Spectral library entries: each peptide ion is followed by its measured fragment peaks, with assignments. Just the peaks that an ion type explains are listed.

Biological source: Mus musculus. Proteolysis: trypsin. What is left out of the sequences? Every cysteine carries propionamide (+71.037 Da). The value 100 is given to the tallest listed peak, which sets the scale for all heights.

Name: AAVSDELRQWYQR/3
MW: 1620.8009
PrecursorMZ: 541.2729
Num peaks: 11
115.086 63 a2
143.081 42 b2
143.117 16 int AV-CO
171.113 12 int AV
175.119 31 y1
525.285 25 y7^2
589.801 30 y8^2
647.314 33 y9^2
690.834 100 y10^2
740.368 88 y11^2
775.893 16 y12^2
ID confidence: 99%